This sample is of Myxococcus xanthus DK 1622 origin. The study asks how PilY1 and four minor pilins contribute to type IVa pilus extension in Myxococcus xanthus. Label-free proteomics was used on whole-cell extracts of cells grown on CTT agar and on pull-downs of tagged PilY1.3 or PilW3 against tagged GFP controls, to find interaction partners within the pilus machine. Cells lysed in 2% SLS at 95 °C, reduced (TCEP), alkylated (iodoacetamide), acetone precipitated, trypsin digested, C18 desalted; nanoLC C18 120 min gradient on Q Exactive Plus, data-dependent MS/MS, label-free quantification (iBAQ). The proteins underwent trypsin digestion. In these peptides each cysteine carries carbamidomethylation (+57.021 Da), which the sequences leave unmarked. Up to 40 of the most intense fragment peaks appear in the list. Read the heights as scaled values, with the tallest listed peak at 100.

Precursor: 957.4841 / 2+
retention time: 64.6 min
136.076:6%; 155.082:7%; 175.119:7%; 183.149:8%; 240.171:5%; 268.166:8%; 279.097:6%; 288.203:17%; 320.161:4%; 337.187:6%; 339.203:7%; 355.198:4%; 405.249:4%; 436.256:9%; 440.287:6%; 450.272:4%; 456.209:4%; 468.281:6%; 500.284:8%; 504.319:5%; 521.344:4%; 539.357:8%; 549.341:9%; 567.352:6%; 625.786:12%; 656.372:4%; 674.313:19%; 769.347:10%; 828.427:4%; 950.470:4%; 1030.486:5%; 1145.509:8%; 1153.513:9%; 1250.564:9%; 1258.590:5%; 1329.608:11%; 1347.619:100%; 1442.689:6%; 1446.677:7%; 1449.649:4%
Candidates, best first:
  GPLSLVPPPATDAGESSYR (very high, 99%)
Molecular formula: C84H132N22O29 | Monoisotopic mass: 1912.9531 Da | Bond coverage: 9 of 18 | From protein: Acyltransferase (MXAN_4028, Q1D566) | Residues: 242-260 | Taxon: Myxococcus xanthus
Fragment matches: 136.076 Y immonium, 155.082 b2, 175.119 y1, 240.171 a3, 268.166 b3, 337.187 b4-H2O, 355.198 b4, 440.287 a5, 450.272 b5-H2O, 456.209 PATDA internal, 468.281 b5, 539.357 a6, 549.341 b6-H2O, 567.352 b6, 625.786 y12²⁺, 674.313 y13²⁺, 769.347 y7, 1153.513 y11, 1250.564 y12, 1329.608 y13-H2O, 1347.619 y13, 1446.677 y14
Another precursor seems to contribute: YDETFIDSDGDGVPDIR (2+, m/z 957.42): 279.097 b2, 288.203 y2, 500.284 y4, 656.372 y6, 828.427 y8, 1030.486 y10, 1145.509 y11, 1258.590 y12